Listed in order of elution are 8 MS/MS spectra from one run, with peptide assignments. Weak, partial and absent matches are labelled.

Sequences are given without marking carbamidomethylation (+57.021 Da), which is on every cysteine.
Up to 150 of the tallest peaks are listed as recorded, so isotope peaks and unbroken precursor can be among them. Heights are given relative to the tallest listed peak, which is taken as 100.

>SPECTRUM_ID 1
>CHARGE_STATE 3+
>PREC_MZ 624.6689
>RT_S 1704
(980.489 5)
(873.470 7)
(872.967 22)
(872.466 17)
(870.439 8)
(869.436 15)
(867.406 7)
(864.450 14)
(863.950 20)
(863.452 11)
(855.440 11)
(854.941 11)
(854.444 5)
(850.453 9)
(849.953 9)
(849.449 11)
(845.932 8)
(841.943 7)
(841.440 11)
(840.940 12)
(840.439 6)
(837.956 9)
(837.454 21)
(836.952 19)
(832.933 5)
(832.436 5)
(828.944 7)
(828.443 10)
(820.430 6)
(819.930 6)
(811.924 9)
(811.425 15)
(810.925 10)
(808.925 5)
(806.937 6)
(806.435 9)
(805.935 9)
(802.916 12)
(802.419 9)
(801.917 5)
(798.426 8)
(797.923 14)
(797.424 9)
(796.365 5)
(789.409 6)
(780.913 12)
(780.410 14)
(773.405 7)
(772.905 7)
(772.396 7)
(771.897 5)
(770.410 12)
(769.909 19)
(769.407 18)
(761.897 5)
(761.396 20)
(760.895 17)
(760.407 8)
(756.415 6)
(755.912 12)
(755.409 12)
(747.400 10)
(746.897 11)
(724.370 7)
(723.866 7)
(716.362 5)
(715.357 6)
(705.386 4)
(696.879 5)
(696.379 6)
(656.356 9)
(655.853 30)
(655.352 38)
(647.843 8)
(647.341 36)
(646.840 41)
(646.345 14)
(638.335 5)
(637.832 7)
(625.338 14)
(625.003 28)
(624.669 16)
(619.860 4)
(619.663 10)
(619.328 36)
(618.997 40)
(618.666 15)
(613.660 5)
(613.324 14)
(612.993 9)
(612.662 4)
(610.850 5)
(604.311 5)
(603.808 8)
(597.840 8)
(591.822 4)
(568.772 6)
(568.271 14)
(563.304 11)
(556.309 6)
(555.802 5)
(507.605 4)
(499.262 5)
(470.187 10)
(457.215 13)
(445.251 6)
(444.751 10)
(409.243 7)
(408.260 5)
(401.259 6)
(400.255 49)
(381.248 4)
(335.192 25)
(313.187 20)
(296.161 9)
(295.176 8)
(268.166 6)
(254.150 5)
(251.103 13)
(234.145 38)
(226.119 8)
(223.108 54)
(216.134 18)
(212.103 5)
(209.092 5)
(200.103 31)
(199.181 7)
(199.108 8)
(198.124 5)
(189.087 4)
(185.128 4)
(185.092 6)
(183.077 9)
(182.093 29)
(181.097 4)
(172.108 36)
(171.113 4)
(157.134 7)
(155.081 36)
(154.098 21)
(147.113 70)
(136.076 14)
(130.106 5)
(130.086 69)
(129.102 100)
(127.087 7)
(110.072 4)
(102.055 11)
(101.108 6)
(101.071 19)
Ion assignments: y1+ +K (147.113), y2+ +S (234.145), y3+ +T (335.192), y5+ +VE (563.304), y13++ (723.866), y14++ +L (780.410), y15++ +I (836.952), y16++ +A (872.466), b2+ +QA (200.103), b3+ +I (313.187), b11++ (597.840), b12++ +D (655.352), b14++ +VE (769.407), b15++ +T (819.930), b16++ +S (863.452), y1-H2O+ (129.102), y1-NH3+ (130.086), y2-H2O+ (216.134), y13-NH3++ (715.357), y14-NH3++ (771.897), y15-NH3++ (828.443), y16-NH3++ (863.950), b2-H2O+ (182.093), b2-NH3+ (183.077), b3-H2O+ (295.176), b3-NH3+ (296.161), b4-H2O+ (408.260), b4-NH3+ (409.243), b12-H2O++ (646.345), b12-NH3++ (646.840), b13-NH3++ (696.379), b14-H2O++ (760.407), b14-NH3++ (760.895), b15-H2O++ (810.925), b15-NH3++ (811.425), b16-H2O++ (854.444), b16-NH3++ (854.941), a1+ (101.071), a2+ (172.108), precursor-H2O+++ (618.666), precursor-NH3+++ (618.997), precursor+++ (624.669), AI-CO internal (157.134), AI internal (185.128), TS internal (189.087), immonium K (101.108), immonium E (102.055), y1-H2O+ iso1 (130.106), precursor-NH3+++ iso1 (619.328), precursor-NH3+++ iso2 (619.663), precursor+++ iso1 (625.003), precursor+++ iso2 (625.338), b12-NH3++ iso1 (647.341), b12-NH3++ iso2 (647.843), b12++ iso1 (655.853), b12++ iso2 (656.356), b13-NH3++ iso1 (696.879), y13++ iso1 (724.370), b14-NH3++ iso1 (761.396), b14-NH3++ iso2 (761.897), b14++ iso1 (769.909), b14++ iso2 (770.410), y14-NH3++ iso1 (772.396), y14-NH3++ iso2 (772.905), y14-NH3++ iso3 (773.405), y14++ iso1 (780.913), b15-NH3++ iso1 (811.924), b15++ iso1 (820.430), y15-NH3++ iso1 (828.944), y15++ iso1 (837.454), y15++ iso2 (837.956), b16-NH3++ iso1 (855.440), y16-NH3++ iso1 (864.450), y16++ iso1 (872.967), y16++ iso2 (873.470)
Suggested sequence: QAILAAQRRGEDVETSK
Probability correct: 99%
Not ruled out: none in contention
Cleavages seen: 9 of 16 | Protein's organism: Mus musculus | Precursor neutral mass: 1870.985 Da

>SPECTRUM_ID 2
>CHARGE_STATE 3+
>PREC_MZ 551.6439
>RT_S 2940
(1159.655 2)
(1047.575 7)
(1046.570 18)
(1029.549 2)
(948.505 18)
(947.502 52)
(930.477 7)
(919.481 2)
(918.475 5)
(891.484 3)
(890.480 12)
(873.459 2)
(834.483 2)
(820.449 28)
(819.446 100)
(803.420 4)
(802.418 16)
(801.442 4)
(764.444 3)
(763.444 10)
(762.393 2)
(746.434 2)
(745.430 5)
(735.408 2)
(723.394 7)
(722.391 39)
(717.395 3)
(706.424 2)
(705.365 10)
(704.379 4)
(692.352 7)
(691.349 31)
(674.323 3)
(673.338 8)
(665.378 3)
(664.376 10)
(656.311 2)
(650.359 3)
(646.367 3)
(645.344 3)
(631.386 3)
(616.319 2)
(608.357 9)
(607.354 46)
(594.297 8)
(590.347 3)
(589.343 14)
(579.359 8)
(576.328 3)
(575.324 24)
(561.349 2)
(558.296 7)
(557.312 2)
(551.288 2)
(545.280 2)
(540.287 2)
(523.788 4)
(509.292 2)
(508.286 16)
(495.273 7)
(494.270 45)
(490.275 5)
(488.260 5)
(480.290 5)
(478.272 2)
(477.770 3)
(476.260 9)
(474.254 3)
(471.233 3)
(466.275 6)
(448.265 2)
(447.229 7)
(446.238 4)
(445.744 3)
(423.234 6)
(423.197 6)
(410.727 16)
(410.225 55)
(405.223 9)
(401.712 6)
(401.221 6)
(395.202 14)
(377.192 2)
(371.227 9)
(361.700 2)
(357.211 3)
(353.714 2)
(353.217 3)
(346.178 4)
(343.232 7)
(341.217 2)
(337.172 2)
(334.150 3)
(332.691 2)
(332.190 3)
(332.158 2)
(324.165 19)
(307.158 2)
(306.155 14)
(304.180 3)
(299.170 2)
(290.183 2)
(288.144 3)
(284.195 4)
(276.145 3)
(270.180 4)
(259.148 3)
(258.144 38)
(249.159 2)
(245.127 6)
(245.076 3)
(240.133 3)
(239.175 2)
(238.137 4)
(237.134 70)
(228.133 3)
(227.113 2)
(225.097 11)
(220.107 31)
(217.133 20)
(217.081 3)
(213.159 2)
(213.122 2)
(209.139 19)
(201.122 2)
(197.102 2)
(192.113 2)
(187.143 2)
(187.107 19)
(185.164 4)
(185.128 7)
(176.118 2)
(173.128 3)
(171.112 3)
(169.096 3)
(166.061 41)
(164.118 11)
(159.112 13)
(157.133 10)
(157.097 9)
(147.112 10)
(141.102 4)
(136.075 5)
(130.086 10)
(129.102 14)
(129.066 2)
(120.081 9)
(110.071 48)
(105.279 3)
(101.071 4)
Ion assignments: none made
Suggested sequence: no reliable match
Precursor neutral mass: 1651.910 Da

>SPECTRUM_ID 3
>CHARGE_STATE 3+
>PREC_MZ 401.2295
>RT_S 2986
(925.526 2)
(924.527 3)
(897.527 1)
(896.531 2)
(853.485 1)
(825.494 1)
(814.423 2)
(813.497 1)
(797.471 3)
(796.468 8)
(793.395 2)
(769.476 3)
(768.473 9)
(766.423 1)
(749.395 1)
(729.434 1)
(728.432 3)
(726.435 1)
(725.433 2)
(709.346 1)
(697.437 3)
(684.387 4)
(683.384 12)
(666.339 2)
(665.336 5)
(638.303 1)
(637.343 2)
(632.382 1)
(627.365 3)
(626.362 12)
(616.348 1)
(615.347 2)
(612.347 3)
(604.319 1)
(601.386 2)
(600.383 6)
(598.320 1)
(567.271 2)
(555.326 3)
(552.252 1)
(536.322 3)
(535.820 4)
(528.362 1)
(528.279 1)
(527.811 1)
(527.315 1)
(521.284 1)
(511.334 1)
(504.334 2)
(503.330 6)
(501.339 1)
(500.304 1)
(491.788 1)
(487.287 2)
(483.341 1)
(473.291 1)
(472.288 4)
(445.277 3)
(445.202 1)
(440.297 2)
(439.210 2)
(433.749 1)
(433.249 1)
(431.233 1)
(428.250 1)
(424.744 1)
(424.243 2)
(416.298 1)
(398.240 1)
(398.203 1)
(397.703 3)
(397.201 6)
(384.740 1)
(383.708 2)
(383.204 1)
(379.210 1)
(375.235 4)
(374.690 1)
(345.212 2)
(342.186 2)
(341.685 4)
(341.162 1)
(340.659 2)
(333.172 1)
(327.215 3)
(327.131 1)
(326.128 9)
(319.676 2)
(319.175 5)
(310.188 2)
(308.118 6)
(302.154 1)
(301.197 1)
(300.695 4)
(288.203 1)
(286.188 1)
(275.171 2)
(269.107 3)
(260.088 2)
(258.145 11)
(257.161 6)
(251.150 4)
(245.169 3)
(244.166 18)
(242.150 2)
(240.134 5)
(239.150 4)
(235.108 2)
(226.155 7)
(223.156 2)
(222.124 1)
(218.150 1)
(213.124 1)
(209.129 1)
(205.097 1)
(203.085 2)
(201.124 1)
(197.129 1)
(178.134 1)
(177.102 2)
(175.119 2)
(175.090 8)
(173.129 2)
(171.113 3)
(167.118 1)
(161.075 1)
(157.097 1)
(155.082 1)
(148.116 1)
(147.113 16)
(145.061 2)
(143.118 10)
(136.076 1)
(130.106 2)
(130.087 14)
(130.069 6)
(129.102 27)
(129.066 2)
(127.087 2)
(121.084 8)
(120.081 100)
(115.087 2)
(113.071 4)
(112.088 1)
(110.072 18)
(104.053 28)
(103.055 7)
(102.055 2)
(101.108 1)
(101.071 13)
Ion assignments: y1+ +K (147.113), y2+ +Q (275.171), y4+ +GL (445.277), y9++ (500.304), y10++ +A (535.820), b2+ +MA (203.085), b3+ +V (302.154), b8+ (814.423), y1-H2O+ (129.102), y1-NH3+ (130.087), y2-H2O+ (257.161), y2-NH3+ (258.145), y4-NH3+ (428.250), y9-NH3++ (491.788), a2+ (175.090), immonium Q (101.071), immonium K (101.108), immonium M (104.053), immonium R-NH3 (112.088), y1-H2O+ iso1 (130.106), y1+ iso1 (148.116), y10++ iso1 (536.322)
Suggested sequence: MAVRLADGLQK
Probability correct: 99%
Not ruled out: none in contention
Cleavages seen: 7 of 10 | Protein's organism: Mus musculus | Precursor neutral mass: 1200.667 Da
Likely co-fragmented peptide: FGMHLQAATPK/3 at m/z 400.88, with b2+ (205.097), y2+ (244.166), y3+ (345.212), y5+ (487.287), y6+ (615.347), y7+ (728.432)

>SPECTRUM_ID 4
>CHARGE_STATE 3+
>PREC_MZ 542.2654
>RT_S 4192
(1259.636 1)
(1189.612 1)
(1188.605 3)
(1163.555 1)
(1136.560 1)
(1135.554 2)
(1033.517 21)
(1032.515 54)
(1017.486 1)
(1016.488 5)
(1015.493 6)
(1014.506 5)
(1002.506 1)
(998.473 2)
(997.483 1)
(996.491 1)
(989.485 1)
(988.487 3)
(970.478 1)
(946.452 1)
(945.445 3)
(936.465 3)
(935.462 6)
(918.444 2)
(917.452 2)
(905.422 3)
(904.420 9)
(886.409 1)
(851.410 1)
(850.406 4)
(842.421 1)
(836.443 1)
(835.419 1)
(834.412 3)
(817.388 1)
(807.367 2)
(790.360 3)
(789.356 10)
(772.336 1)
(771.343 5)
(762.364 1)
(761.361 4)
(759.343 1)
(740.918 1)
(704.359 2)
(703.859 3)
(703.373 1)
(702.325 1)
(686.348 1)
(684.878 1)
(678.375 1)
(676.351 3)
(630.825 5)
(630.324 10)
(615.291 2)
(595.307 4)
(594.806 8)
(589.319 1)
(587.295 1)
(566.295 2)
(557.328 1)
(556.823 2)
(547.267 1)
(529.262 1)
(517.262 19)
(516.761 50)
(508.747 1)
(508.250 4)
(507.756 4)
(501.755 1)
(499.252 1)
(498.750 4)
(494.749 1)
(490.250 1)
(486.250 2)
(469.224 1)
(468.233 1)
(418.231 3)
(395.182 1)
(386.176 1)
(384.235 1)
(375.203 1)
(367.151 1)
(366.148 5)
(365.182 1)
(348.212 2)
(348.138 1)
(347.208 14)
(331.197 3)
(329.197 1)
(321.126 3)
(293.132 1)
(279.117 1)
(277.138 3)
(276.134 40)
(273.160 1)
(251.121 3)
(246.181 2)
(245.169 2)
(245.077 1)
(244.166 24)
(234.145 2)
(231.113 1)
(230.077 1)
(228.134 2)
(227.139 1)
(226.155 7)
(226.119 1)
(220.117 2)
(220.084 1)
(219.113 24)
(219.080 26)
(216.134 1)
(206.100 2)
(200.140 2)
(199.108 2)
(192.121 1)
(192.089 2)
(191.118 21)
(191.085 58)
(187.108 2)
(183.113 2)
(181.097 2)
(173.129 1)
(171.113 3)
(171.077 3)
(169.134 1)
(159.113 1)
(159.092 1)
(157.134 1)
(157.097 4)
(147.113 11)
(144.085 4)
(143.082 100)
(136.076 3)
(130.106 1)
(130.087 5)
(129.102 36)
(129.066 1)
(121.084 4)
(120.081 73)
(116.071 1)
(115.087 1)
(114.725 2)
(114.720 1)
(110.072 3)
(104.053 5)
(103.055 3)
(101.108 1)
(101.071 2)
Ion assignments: y1+ +K (147.113), y2+ +P (244.166), y3+ +S (331.197), y4+ +S (418.231), y5+ +E (547.267), y6+ +R (703.373), y7+ +M (834.412), y8+ +T (935.462), y8++ (468.233), y9+ +P (1032.515), y9++ (516.761), y10++ +V (566.295), y11+ +G (1188.605), y11++ (594.806), y12+ +A (1259.636), y12++ (630.324), y13++ +F (703.859), b2+ +SM (219.080), b3+ +F (366.148), y1-H2O+ (129.102), y1-NH3+ (130.087), y2-H2O+ (226.155), y2-NH3+ (227.139), y3-H2O++ (157.097), y5-H2O+ (529.262), y6-NH3+ (686.348), y7-NH3+ (817.388), y8-H2O+ (917.452), y8-NH3+ (918.444), y9-H2O+ (1014.506), y9-NH3+ (1015.493), y9-H2O++ (507.756), y9-NH3++ (508.250), b3-H2O+ (348.138), a2+ (191.085), AG-CO internal (101.071), AG internal (129.066), PT-CO internal (171.113), PT-H2O internal (181.097), FA-CO internal (191.118), PT internal (199.108), FA internal (219.113), AGV internal (228.134), MF-CO internal (251.121), FAG internal (276.134), MF internal (279.117), FAGV internal (375.203), PTMR internal (486.250), PTMRE internal (615.291), PTMRES internal (702.325), immonium K (101.108), immonium M (104.053), immonium F (120.081), immonium F iso1 (121.084), y1-H2O+ iso1 (130.106), a2+ iso1 (192.089), FA-CO internal iso1 (192.121), b2+ iso1 (220.084), FA internal iso1 (220.117), y2+ iso1 (245.169), FAG internal iso1 (277.138), b3+ iso1 (367.151), y9-NH3++ iso1 (508.747), y9++ iso1 (517.262), y11++ iso1 (595.307), y12++ iso1 (630.825), y13++ iso1 (704.359), y7+ iso1 (835.419), y8+ iso1 (936.465), y9-NH3+ iso1 (1016.488), y9-NH3+ iso2 (1017.486), y9+ iso1 (1033.517), y11+ iso1 (1189.612)
Suggested sequence: SMFAGVPTMRESSPK
Probability correct: 99%
Not ruled out: none in contention
Cleavages seen: 13 of 14 | Protein's organism: Mus musculus | Precursor neutral mass: 1623.774 Da

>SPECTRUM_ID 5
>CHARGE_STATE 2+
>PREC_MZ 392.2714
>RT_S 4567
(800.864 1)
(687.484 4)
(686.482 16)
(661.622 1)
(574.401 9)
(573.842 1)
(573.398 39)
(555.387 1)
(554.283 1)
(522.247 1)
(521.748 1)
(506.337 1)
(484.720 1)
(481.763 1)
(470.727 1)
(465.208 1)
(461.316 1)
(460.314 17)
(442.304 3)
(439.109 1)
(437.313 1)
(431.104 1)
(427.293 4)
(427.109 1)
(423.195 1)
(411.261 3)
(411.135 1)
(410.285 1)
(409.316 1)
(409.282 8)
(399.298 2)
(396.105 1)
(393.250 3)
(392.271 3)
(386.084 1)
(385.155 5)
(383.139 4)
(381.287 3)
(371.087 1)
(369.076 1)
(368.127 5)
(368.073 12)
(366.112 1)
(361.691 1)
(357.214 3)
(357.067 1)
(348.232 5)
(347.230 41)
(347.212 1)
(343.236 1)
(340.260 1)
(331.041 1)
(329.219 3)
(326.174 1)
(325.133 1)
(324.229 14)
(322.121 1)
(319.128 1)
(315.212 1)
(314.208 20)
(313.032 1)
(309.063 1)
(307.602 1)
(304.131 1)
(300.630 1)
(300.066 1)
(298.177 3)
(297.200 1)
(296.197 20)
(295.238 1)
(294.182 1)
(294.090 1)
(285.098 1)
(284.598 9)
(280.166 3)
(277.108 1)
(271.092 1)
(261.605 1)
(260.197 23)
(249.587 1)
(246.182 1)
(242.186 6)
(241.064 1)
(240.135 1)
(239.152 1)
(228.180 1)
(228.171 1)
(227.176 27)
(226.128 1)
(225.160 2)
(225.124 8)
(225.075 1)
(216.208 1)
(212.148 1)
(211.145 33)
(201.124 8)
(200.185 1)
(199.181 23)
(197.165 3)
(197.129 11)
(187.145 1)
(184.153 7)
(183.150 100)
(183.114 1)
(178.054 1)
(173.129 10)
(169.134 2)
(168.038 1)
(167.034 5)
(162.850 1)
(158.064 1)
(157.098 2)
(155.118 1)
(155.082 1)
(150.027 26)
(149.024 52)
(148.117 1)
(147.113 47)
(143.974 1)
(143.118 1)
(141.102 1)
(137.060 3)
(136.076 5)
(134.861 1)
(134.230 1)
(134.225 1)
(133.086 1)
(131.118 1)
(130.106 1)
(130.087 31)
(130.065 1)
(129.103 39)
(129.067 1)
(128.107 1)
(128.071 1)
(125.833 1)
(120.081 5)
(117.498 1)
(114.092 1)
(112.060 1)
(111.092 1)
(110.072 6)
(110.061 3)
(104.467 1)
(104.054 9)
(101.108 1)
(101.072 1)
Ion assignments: y1+ +K (147.113), y2+ +V (246.182), y3+ +T (347.230), y4+ +L (460.314), y5+ +I (573.398), y6+ +L (686.482), b2+ +PL (211.145), b3+ +I (324.229), b4+ +L (437.313), y1-H2O+ (129.103), y1-NH3+ (130.087), y2-H2O+ (228.171), y3-H2O+ (329.219), y4-H2O+ (442.304), y5-H2O+ (555.387), a2+ (183.150), a4+ (409.316), precursor++ (392.271), TV-CO internal (173.129), TV-H2O internal (183.114), LI-CO internal (199.181), TV internal (201.124), LI internal (227.176), LTV-H2O internal (296.197), LTV internal (314.208), LIL internal (340.260), ILTV internal (427.293), immonium K (101.108), y1-H2O+ iso1 (130.106), y1+ iso1 (148.117), a2+ iso1 (184.153), LI-CO internal iso1 (200.185), b2+ iso1 (212.148), LI internal iso1 (228.180), LTV-H2O internal iso1 (297.200), LTV internal iso1 (315.212), y3+ iso1 (348.232), y4+ iso1 (461.316), y5+ iso1 (574.401), y6+ iso1 (687.484)
Suggested sequence: PLILTVK
Probability correct: 85%
Not ruled out: LPLLSLK - 5%
Another sequence also explains some of the peaks.
Cleavages seen: 6 of 6 | Precursor neutral mass: 782.528 Da

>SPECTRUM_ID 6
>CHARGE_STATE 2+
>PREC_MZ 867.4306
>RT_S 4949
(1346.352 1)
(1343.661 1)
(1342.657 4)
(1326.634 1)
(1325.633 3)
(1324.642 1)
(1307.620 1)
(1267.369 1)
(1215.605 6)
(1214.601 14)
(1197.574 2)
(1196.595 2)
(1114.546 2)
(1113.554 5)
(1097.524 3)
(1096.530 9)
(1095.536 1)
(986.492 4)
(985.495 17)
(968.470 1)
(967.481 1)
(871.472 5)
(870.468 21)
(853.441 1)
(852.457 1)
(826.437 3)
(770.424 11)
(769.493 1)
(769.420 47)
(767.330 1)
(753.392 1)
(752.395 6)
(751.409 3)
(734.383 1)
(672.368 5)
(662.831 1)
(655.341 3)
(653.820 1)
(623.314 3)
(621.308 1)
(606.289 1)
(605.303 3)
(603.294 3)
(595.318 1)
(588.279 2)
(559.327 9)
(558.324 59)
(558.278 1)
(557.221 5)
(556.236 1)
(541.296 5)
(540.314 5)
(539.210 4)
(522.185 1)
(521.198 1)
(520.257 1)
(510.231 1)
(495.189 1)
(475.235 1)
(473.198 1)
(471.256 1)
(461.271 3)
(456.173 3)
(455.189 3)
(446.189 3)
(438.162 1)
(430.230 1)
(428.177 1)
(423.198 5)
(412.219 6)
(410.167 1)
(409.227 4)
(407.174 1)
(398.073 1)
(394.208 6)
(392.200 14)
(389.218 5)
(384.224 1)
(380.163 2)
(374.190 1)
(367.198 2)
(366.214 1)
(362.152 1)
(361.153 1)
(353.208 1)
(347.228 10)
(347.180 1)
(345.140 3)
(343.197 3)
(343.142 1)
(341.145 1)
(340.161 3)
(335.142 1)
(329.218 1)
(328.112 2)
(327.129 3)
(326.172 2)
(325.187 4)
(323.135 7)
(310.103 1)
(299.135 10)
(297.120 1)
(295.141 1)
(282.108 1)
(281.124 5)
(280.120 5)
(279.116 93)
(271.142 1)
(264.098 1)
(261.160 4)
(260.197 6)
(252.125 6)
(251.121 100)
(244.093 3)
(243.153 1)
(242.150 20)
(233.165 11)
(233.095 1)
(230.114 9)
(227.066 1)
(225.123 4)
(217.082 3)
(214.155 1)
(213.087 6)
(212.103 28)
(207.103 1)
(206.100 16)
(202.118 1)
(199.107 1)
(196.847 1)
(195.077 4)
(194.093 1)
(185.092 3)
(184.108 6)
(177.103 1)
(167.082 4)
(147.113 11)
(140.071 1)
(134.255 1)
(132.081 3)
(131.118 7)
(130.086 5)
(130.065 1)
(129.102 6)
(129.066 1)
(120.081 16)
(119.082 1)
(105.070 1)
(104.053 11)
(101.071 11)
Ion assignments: none made
Suggested sequence: unassigned
Precursor neutral mass: 1732.847 Da

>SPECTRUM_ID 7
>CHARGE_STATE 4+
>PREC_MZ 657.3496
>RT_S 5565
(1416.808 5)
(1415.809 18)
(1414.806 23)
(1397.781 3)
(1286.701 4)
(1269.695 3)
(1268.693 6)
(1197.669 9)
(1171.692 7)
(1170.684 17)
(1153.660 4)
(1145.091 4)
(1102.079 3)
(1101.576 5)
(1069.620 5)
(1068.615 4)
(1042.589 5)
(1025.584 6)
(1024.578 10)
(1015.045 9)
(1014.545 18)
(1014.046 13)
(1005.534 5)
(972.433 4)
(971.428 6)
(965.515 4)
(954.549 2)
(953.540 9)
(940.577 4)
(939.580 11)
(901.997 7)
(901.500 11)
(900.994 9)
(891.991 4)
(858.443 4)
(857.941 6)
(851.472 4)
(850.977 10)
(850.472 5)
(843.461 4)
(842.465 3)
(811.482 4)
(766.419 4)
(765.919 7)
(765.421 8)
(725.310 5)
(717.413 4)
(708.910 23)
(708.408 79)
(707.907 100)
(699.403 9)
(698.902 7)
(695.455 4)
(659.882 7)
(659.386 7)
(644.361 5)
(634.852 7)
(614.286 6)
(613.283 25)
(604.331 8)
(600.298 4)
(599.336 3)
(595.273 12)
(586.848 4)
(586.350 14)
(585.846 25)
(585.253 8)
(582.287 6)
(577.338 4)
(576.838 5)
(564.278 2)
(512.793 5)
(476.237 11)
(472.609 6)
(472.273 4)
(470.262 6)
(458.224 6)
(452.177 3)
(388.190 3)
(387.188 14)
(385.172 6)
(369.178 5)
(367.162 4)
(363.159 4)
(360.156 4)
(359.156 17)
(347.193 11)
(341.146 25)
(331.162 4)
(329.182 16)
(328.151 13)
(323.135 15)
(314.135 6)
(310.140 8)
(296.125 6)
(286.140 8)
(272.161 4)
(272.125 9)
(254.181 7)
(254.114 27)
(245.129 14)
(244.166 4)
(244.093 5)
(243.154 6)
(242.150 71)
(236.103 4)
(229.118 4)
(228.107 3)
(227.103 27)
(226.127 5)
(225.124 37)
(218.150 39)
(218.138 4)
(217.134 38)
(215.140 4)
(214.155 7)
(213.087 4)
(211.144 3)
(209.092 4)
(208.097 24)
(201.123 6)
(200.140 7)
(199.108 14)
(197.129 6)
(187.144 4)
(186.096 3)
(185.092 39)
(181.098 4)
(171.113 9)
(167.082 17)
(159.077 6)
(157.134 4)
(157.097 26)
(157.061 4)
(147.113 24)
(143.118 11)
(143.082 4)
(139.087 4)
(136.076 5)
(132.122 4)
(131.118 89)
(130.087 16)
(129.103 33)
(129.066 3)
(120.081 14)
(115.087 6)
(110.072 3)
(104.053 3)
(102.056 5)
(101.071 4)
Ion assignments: y1+ +K (147.113), y2+ +A (218.150), y3+ +E (347.193), y4+ +E (476.237), y5+ +K (604.331), y6+ +L (717.413), y10+ (1170.684), y10++ (585.846), y11++ +F (659.386), y12+ +P (1414.806), y12++ (707.907), y12+++ (472.273), y13++ +D (765.421), y15++ +GL (850.472), y16++ +T (900.994), y17++ +E (965.515), y18++ +P (1014.046), b2+ +LQ (242.150), b6+ (600.298), y1-H2O+ (129.103), y1-NH3+ (130.087), y2-H2O+ (200.140), y2-NH3+ (201.123), y3-H2O+ (329.182), y4-H2O+ (458.224), y6-H2O+ (699.403), y10-NH3+ (1153.660), y10-H2O++ (576.838), y12-NH3+ (1397.781), y12-H2O++ (698.902), y16-H2O++ (891.991), y18-NH3++ (1005.534), b2-NH3+ (225.124), b6-H2O+ (582.287), a2+ (214.155), PSS-H2O internal (254.114), PSS internal (272.125), TGL internal (272.161), GLD internal (286.140), SPE-H2O internal (296.125), PET-H2O internal (310.140), SPE internal (314.135), PET internal (328.151), PSSS internal (359.156), DPF internal (360.156), KEE-H2O internal (369.178), PETG internal (385.172), KEE internal (387.188), PSSSPE internal (585.253), PETGLD internal (613.283), PSRILK internal (695.455), immonium Q (101.071), immonium E (102.056), immonium F (120.081), b2-NH3+ iso1 (226.127), b2+ iso1 (243.154), KEE internal iso1 (388.190), y12+++ iso1 (472.609), y10-H2O++ iso1 (577.338), y10++ iso1 (586.350), y10++ iso2 (586.848), PETGLD internal iso1 (614.286), y12++ iso1 (708.408), y12++ iso2 (708.910), y13++ iso1 (765.919), y13++ iso2 (766.419), y15++ iso1 (850.977), y15++ iso2 (851.472), y16++ iso1 (901.500), y16++ iso2 (901.997), y18++ iso1 (1014.545), y18++ iso2 (1015.045), y10+ iso1 (1171.692), y12+ iso1 (1415.809), y12+ iso2 (1416.808)
Suggested sequence: LQPSSSPETGLDPFPSRILKEEAK
Probability correct: 99%
Not ruled out: none in contention
Cleavages seen: 15 of 23 | Protein's organism: Mus musculus | Precursor neutral mass: 2625.369 Da

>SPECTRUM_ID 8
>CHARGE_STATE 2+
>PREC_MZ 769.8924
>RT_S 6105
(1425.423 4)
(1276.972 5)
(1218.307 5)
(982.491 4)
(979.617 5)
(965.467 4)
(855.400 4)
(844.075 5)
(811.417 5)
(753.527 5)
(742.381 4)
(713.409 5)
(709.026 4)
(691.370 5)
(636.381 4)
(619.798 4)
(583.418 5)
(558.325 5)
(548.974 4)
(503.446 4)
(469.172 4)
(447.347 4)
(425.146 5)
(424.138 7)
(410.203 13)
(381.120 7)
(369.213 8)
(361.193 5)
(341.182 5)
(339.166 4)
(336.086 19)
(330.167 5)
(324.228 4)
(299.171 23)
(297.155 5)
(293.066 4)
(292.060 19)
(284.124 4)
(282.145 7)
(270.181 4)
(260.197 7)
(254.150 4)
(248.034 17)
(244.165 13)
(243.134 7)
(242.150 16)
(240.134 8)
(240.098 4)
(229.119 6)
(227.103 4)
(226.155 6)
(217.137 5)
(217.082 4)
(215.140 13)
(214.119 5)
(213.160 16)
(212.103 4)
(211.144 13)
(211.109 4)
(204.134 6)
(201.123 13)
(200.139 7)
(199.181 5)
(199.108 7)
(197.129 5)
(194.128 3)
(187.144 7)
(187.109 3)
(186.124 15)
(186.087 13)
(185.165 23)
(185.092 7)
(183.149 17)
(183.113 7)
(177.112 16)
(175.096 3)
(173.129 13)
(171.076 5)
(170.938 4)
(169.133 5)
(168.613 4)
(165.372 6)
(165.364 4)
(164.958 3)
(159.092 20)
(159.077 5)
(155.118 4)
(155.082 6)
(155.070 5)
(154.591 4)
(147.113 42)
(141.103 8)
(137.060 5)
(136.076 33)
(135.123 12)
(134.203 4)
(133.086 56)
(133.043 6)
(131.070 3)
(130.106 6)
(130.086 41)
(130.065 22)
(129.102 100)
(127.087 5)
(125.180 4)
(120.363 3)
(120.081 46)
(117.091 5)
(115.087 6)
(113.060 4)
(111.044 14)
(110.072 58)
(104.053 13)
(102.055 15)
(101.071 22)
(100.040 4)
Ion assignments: none made
Suggested sequence: no confident match
Precursor neutral mass: 1537.770 Da

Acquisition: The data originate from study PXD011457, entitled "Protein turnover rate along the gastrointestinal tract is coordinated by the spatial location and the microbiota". Sample from Mus musculus. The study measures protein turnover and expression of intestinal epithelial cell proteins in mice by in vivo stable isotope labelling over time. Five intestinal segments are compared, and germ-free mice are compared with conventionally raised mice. Experimental condition: fraction: SAX fraction pH 11. The protease used was trypsin. The fragmentation method was HCD.